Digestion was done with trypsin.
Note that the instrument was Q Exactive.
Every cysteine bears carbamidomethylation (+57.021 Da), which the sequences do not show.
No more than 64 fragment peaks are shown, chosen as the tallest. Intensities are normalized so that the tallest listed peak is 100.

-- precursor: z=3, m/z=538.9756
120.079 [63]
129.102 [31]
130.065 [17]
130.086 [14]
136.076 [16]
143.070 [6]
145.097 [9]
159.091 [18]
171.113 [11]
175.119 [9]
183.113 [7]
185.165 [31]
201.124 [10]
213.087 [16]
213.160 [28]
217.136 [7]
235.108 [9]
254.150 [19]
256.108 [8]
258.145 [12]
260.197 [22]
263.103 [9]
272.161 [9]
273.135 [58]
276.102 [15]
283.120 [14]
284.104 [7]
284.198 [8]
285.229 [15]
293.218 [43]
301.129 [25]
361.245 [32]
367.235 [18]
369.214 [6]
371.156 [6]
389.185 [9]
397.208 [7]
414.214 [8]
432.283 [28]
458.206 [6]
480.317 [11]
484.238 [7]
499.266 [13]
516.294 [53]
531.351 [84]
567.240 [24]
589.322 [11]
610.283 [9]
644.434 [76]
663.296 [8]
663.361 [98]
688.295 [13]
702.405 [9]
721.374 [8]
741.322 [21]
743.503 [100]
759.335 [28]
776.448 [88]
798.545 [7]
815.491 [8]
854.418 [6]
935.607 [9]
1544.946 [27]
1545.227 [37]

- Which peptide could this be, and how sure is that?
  {"MSGLSPDAIVIVATIK": 0.99}

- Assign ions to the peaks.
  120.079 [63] n/a
129.102 [31] y1-H2O
130.065 [17] n/a
130.086 [14] y1-NH3
136.076 [16] n/a
143.070 [6] n/a
145.097 [9] n/a
159.091 [18] n/a
171.113 [11] n/a
175.119 [9] n/a
183.113 [7] n/a
185.165 [31] n/a
201.124 [10] n/a
213.087 [16] n/a
213.160 [28] n/a
217.136 [7] n/a
235.108 [9] n/a
254.150 [19] int. VAT-H2O
256.108 [8] n/a
258.145 [12] int. SGL
260.197 [22] y2
263.103 [9] n/a
272.161 [9] int. VAT
273.135 [58] n/a
276.102 [15] b3
283.120 [14] n/a
284.104 [7] n/a
284.198 [8] int. AIV
285.229 [15] n/a
293.218 [43] n/a
301.129 [25] n/a
361.245 [32] y3
367.235 [18] n/a
369.214 [6] n/a
371.156 [6] int. SPDA
389.185 [9] b4
397.208 [7] int. PDAI
414.214 [8] n/a
432.283 [28] y4
458.206 [6] b5-H2O
480.317 [11] n/a
484.238 [7] n/a
499.266 [13] n/a
516.294 [53] n/a
531.351 [84] y5
567.240 [24] n/a
589.322 [11] n/a
610.283 [9] n/a
644.434 [76] y6
663.296 [8] n/a
663.361 [98] n/a
688.295 [13] b7
702.405 [9] n/a
721.374 [8] n/a
741.322 [21] b8-H2O
743.503 [100] y7
759.335 [28] b8
776.448 [88] n/a
798.545 [7] n/a
815.491 [8] n/a
854.418 [6] n/a
935.607 [9] n/a
1544.946 [27] n/a
1545.227 [37] n/a